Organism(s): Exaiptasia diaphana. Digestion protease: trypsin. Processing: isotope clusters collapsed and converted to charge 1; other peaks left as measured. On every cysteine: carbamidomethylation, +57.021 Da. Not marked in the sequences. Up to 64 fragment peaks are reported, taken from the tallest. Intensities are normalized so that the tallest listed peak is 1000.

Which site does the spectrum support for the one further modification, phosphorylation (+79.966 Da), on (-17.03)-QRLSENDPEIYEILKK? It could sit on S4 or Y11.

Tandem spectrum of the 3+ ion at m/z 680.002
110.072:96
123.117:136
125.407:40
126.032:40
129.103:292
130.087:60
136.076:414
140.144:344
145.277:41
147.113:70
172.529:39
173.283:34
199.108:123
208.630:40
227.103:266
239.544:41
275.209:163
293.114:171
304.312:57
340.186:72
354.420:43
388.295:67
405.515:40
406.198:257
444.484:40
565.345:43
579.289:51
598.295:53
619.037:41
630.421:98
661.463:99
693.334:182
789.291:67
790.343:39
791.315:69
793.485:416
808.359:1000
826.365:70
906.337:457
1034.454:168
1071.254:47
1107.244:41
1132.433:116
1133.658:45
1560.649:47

Site: S4. Peptide: (-17.03)-QRLS(+79.97)ENDPEIYEILKK. The evidence from y6 at 793.485, b7 at 906.337 and b9 at 1132.433 fits S4 and not Y11.

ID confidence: almost certain
Peak identities: 129.10 [y1-H2O], 130.09 [y1-NH3], 136.08 [immonium Y], 147.11 [y1], 199.11 [int. PE-CO], 227.10 [int. PE], 275.21 [y2], 293.11 [int. YE], 340.19 [int. PEI], 388.30 [y3], 406.20 [int. EIY], 579.29 [b5-H3PO4], 630.42 [y5], 693.33 [b6-H3PO4], 791.32 [b6], 793.49 [y6], 808.36 [b7-H3PO4], 906.34 [b7], 1034.45 [b9-H3PO4], 1132.43 [b9]